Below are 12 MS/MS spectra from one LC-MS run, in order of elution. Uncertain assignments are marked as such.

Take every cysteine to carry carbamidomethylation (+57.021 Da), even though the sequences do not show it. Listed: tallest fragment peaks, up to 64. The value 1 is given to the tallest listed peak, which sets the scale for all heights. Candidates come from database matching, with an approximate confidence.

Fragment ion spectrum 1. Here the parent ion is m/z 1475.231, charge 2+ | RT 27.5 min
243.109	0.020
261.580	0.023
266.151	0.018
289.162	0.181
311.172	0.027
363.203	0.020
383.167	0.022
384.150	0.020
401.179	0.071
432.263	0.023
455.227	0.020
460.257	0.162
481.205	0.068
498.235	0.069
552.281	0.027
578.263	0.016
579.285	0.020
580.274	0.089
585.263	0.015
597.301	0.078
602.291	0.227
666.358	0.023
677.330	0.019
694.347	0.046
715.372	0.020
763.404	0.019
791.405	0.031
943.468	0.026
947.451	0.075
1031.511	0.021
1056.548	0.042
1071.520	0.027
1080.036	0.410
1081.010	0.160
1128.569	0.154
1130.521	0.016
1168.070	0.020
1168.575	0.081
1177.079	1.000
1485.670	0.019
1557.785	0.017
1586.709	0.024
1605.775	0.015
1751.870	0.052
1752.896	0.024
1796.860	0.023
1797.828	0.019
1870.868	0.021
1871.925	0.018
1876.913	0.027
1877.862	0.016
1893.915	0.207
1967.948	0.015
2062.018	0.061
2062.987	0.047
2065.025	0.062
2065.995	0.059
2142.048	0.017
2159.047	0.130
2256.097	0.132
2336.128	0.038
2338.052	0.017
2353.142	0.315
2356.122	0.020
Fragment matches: 289.162 y2, 602.291 y5, 715.372 y6, 943.468 y8, 1485.670 y13, 1586.709 y14, 1796.860 y16, 1893.915 y17, 947.451 y17++, 2062.018 y19, 1031.511 y19++, 2159.047 y20, 1080.036 y20++, 2256.097 y21, 1128.569 y21++, 2353.142 y22, 1177.079 y22++, 401.179 b4, 498.235 b5, 597.301 b6, 694.347 b7, 791.405 b8, 1056.548 b11, 585.263 y5-NH3, 1876.913 y17-NH3, 2142.048 y20-NH3, 1071.520 y20-NH3++, 2336.128 y22-NH3, 1168.070 y22-H2O++, 1168.575 y22-NH3++, 383.167 b4-H2O, 384.150 b4-NH3, 481.205 b5-NH3, 579.285 b6-H2O, 580.274 b6-NH3, 677.330 b7-NH3, 666.358 a7, 243.109 internal QN, 266.151 internal PPA, 311.172 internal NPV, 363.203 internal PPPA, 460.257 internal PPPPA
Ranked matches:
- GTQNPVPPPPAPPLTNNQGENNIPTDNR (firm, 99%)
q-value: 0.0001

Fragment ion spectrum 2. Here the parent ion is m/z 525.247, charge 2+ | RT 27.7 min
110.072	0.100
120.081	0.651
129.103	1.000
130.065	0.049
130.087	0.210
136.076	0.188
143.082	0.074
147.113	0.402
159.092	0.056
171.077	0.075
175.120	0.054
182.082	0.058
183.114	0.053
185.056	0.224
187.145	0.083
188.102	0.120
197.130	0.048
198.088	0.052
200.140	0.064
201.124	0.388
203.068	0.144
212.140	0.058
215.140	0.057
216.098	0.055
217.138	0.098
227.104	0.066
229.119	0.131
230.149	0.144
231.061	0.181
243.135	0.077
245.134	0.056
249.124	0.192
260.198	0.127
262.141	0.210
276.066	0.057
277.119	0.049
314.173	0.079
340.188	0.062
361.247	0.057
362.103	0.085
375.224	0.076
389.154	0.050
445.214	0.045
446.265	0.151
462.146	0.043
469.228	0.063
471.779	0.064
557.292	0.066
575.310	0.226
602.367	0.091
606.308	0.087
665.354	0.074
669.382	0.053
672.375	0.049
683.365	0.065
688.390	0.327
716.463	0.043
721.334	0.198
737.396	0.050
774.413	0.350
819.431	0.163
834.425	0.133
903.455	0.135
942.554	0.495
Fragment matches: 147.113 y1, 262.141 y2, 375.224 y3, 446.265 y4, 575.310 y5, 688.390 y6, 819.431 y7, 231.061 b2, 362.103 b3, 129.103 y1-H2O, 130.087 y1-NH3, 557.292 y5-H2O, 203.068 a2, 314.173 internal LEA, 445.214 internal MLEA
Ranked matches:
- DDMLEAIDK (firm, 99%)
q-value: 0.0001

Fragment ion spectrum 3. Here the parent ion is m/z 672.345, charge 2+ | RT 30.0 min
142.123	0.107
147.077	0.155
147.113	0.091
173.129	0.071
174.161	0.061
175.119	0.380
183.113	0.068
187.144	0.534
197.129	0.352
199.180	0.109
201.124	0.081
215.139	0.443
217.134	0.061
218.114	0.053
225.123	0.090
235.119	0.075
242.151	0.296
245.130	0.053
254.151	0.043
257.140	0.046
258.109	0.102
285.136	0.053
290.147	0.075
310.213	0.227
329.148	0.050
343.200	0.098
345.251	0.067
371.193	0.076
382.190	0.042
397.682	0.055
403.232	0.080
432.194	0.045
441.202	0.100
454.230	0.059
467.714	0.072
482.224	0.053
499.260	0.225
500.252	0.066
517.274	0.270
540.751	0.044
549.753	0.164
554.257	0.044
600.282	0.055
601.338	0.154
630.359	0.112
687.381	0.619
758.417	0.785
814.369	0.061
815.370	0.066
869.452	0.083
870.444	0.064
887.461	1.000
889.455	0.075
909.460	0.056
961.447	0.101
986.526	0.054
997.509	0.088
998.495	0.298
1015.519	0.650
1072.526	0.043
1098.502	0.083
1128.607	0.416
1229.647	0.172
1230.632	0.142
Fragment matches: 147.113 y1, 909.460 y7, 1072.526 y8, 201.124 b2, 382.190 y6-NH3++, 183.113 b2-H2O, 254.151 b3-H2O, 887.461 b8-H2O, 173.129 a2
Ranked matches:
- ISAYELDIYEK (good, 90%)
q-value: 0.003

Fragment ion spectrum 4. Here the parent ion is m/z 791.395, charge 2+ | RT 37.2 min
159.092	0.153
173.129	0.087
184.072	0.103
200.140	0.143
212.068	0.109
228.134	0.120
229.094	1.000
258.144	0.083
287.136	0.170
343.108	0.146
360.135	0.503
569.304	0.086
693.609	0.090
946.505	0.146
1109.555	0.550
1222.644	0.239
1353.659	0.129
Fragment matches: 946.505 y8, 1109.555 y9, 1222.644 y10, 229.094 b2, 360.135 b3, 212.068 b2-NH3, 343.108 b3-NH3
Ranked matches:
- NNMLYNDMNVLLK (good, 90%)
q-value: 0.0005

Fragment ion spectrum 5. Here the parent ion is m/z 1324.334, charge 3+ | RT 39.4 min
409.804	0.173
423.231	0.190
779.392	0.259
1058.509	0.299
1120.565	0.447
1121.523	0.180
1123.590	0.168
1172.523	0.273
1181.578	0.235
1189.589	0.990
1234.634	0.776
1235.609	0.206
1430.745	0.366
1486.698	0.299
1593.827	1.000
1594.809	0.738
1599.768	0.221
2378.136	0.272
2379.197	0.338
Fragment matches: 1058.509 y8, 1172.523 y9, 1486.698 y12, 1599.768 y13, 2378.136 y20, 1189.589 y20++, 1120.565 b10, 1234.634 b11, 1430.745 b13, 1593.827 b14, 1121.523 b20-NH3++
Ranked matches:
- ILNNDSNHLVNPVYPPLDENLLNSLNNTQQNYYK (tentative, 60%)

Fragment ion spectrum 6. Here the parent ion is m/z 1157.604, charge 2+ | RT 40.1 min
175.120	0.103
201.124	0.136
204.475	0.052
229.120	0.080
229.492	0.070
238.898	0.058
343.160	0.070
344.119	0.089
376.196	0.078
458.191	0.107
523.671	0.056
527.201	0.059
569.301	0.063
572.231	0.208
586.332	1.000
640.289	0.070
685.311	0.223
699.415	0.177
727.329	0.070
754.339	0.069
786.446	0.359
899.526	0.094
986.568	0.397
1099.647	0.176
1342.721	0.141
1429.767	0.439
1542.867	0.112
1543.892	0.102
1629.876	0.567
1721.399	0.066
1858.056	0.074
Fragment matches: 175.120 y1, 376.196 y3, 586.332 y5, 699.415 y6, 786.446 y7, 899.526 y8, 986.568 y9, 1099.647 y10, 1342.721 y12, 1429.767 y13, 1542.867 y14, 1629.876 y15, 229.120 b2, 343.160 b3, 458.191 b4, 572.231 b5, 685.311 b6, 569.301 y5-NH3, 754.339 b7-H2O, 201.124 a2, 344.119 internal NDN
Ranked matches:
- DINDNISLSNEISLSLPINSR (firm, 99%)
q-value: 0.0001

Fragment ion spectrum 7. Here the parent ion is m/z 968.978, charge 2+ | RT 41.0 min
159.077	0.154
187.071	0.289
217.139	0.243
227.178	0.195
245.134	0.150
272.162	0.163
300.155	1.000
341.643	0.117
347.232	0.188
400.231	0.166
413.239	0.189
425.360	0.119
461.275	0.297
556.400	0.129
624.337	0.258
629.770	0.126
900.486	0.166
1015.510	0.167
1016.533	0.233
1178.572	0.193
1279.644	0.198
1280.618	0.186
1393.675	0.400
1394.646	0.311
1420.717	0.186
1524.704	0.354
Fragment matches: 347.232 y3, 461.275 y4, 624.337 y5, 900.486 y7, 1015.510 y8, 1178.572 y9, 1393.675 y11, 1524.704 y12, 187.071 b2, 300.155 b3, 413.239 b4, 159.077 a2, 272.162 a3, 217.139 internal LM-CO, 227.178 internal IL, 245.134 internal LM
Ranked matches:
- GEILMNTYDYLYNSLK (firm, 99%)
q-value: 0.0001

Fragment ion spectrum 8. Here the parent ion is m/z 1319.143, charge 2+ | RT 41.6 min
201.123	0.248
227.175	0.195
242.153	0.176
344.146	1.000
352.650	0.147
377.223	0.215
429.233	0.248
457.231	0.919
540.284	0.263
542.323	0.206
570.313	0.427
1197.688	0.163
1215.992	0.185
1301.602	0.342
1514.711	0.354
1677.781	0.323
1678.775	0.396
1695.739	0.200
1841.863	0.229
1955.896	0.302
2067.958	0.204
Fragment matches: 377.223 y3, 540.284 y4, 1301.602 y11, 1514.711 y13, 1677.781 y14, 2067.958 y17, 344.146 b3, 457.231 b4, 570.313 b5, 201.123 a2, 429.233 a4, 542.323 a5, 227.175 internal II, 1678.775 y14 13C
Ranked matches:
- IDDIILNYYNVDSESTLEYMVK (good, 90%)
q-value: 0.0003

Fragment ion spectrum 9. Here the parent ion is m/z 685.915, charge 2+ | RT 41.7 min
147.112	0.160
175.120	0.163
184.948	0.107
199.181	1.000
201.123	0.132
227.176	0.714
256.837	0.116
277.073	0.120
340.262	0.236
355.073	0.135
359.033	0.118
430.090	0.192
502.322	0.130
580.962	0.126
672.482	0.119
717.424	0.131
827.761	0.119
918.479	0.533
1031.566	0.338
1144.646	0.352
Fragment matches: 147.112 y1, 502.322 y4, 918.479 y8, 1031.566 y9, 1144.646 y10, 227.176 b2, 340.262 b3, 199.181 a2, 201.123 internal LS
Ranked matches:
- ILLLSDVDLLEK (good, 90%)
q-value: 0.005

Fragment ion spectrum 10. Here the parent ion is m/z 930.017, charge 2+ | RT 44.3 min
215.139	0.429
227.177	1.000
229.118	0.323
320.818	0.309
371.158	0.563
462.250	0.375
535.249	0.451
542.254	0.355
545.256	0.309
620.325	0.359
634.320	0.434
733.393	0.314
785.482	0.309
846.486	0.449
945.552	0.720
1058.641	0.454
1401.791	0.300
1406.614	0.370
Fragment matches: 535.249 y4, 634.320 y5, 733.393 y6, 846.486 y7, 945.552 y8, 1058.641 y9, 229.118 b2, 542.254 b5-H2O, 215.139 internal TL
Ranked matches:
- IDETTLQLVIVVDCLK (good, 90%)
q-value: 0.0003

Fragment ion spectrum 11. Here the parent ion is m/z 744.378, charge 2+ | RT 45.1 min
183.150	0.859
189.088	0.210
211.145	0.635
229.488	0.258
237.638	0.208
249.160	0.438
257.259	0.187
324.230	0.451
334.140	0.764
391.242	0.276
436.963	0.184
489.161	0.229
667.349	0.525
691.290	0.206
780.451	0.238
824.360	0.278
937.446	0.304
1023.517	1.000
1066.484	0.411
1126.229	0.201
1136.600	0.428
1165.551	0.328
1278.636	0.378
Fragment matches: 391.242 y3, 667.349 y5, 1023.517 y8, 1136.600 y9, 189.088 b2, 334.140 b3-H2O, 691.290 b6-NH3
Ranked matches:
- TSYINEIFELMK (good, 90%)
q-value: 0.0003

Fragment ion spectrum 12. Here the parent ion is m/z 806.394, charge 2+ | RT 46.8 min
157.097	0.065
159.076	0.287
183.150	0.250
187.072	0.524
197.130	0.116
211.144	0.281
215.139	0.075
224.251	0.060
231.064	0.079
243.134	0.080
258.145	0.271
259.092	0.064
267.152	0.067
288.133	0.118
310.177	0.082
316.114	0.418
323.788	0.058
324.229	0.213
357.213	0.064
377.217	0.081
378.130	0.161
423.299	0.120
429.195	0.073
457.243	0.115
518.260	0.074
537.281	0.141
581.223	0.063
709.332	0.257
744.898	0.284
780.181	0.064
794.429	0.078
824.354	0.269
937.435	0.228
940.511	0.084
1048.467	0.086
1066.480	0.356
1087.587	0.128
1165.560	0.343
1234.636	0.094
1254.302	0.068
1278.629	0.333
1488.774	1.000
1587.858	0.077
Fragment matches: 310.177 y2, 457.243 y3, 940.511 y7, 1087.587 y8, 1234.636 y9, 231.064 b2, 378.130 b3
Ranked matches:
- DDFFFEQLIFYK (good, 90%)
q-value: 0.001

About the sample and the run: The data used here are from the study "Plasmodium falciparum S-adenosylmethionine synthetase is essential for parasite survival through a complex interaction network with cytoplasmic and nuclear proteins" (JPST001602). Recorded for this sample: organism: Plasmodium falciparum; strain: NF54; extract: streptavidin pull-down of biotinylated proteins; method: nanoLC-MS/MS Orbitrap Exploris 480 DDA positive mode. The proteins had been digested by trypsin. Fragmentation mode: HCD.